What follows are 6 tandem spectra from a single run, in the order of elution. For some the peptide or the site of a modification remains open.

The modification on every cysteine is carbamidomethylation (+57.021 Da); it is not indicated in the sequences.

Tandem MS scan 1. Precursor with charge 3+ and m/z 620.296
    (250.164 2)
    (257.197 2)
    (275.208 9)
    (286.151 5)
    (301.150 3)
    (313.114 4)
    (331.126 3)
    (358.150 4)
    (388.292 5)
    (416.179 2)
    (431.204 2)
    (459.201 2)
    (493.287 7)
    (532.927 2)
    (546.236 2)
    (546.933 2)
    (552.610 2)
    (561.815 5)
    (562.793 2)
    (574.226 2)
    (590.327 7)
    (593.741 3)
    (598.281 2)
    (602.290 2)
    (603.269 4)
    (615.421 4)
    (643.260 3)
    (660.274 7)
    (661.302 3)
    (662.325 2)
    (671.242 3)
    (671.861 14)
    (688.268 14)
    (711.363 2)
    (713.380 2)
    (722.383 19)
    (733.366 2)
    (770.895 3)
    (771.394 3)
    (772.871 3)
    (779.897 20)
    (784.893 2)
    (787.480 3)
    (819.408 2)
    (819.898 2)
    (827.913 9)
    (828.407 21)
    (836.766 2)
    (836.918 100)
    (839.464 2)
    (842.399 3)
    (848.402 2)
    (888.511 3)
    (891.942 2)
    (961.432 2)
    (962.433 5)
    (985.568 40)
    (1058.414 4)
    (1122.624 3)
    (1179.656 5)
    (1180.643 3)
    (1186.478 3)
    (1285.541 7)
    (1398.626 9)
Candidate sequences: no peptide assigned

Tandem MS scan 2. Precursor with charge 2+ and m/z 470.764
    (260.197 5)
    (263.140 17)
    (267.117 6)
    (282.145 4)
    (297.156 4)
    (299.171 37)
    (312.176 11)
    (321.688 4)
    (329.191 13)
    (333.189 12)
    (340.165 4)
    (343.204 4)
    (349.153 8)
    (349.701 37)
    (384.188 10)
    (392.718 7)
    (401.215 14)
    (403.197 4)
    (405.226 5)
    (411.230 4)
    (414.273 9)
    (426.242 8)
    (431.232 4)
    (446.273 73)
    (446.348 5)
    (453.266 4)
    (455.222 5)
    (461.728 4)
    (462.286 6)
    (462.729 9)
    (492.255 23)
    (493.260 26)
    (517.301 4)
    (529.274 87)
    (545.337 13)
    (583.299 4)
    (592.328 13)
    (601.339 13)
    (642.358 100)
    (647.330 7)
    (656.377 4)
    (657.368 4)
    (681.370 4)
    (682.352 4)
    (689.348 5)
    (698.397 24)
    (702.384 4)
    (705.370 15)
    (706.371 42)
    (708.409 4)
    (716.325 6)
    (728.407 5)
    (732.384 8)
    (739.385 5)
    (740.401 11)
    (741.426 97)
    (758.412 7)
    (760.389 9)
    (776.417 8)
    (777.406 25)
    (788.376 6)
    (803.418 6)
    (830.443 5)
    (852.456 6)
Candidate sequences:
1) AQVLGAPER	80%
Interpreted peaks: 401.215: y3, 529.274: y5, 642.358: y6, 741.426: y7, 299.171: b3, 384.188: y3-NH3, 455.222: y4-NH3, 852.456: y8-NH3, 426.242: y8-H2O^2, 282.145: b3-NH3
Likely interfering peptide: YANVYGPR/2 at m/z 470.24, with 329.191: y3, 349.153: b3, 492.255: y4, 705.370: y6

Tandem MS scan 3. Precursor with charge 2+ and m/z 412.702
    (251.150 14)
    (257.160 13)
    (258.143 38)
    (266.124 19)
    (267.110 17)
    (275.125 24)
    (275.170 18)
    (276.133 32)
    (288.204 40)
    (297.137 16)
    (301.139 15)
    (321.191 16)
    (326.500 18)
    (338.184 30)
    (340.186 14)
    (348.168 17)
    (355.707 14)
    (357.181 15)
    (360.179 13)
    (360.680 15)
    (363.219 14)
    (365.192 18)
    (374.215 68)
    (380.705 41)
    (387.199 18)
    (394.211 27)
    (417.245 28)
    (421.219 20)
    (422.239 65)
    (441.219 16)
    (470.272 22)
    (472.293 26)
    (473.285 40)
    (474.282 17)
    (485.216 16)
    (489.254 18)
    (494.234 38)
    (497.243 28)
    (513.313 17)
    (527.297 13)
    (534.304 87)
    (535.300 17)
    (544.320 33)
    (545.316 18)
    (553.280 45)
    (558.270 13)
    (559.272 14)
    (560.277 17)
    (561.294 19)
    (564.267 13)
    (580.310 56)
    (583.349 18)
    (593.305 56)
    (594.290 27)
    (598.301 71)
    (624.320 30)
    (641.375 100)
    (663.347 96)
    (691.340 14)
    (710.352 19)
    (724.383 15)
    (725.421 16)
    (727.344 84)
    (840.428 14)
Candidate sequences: unidentified
Part of the spectrum fits: DIQHVPAVQAR/3 at m/z 411.90, with 374.215: y3, 473.285: y4, 494.234: b4, 544.320: y5, 593.305: b5, 641.375: y6

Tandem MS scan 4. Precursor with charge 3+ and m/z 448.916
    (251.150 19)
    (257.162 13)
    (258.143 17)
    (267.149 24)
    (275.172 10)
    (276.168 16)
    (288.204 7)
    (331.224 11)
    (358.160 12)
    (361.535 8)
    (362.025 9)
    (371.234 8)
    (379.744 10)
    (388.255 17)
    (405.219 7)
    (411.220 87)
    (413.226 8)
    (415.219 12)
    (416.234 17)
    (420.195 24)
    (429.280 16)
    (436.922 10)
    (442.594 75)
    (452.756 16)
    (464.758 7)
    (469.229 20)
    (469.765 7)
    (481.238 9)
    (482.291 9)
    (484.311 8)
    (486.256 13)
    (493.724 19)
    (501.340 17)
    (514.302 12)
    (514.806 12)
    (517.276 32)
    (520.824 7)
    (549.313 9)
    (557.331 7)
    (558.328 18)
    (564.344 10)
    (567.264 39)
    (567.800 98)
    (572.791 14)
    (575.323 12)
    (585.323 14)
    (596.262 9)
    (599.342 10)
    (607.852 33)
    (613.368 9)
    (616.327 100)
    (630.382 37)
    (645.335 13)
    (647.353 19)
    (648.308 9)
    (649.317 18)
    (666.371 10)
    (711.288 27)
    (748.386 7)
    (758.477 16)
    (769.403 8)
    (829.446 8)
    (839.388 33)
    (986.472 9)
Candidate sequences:
1) IPTEVMLTERR	80%
Interpreted peaks: 331.224: y2, 452.756: y7^2, 517.276: y8^2, 567.800: y9^2, 616.327: y10^2, 411.220: y10^3
Likely interfering peptide: KVEEVKELLQK/3 at m/z 448.27, with 275.172: y2, 388.255: y3, 486.256: b4, 501.340: y4, 585.323: b5, 630.382: y5, 758.477: y6

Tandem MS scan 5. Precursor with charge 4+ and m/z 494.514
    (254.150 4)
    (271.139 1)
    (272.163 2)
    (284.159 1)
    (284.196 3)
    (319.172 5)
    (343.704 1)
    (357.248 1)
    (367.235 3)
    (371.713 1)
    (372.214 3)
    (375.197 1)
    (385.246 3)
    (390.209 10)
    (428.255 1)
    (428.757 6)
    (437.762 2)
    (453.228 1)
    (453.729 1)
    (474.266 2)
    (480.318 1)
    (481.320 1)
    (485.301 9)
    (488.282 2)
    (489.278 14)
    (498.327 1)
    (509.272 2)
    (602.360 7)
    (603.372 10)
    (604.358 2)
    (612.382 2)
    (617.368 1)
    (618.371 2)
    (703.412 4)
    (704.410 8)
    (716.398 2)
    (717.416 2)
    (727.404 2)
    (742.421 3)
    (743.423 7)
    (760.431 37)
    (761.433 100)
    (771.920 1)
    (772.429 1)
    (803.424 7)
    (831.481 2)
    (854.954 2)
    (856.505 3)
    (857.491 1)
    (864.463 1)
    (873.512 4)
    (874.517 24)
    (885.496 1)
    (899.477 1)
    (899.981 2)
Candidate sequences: unidentified
Part of the spectrum fits: ILGTLVAGSR/2 at m/z 493.80, with 284.196: b3, 319.172: y3, 385.246: b4, 390.209: y4, 489.278: y5, 498.327: b5, 602.360: y6, 703.412: y7, 760.431: y8, 873.512: y9

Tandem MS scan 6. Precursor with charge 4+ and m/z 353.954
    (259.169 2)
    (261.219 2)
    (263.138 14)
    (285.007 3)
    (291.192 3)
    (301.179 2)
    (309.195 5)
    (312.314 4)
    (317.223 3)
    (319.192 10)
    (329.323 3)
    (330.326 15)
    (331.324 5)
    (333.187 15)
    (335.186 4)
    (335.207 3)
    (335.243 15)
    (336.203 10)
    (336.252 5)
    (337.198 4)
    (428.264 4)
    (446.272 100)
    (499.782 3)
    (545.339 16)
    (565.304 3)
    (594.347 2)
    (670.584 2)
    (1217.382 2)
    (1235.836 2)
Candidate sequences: no confident match

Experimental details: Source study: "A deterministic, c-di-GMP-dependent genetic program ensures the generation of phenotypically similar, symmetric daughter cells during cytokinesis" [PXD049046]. The origin of the sample is Myxococcus xanthus. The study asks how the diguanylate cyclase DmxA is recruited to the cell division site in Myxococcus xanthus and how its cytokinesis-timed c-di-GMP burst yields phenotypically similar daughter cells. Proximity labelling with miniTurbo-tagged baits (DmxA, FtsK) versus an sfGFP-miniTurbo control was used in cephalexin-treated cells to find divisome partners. Conditions of this sample: material: cells; treatment: biotin 100 µM and cephalexin 35 µg/ml; time: 4 h; medium: 1% CTT liquid medium; extract: streptavidin enrichment of biotinylated proteins, on-bead tryptic digest. Digestion: trypsin. The spectra come from Orbitrap Exploris 480, and fragmentation was by HCD.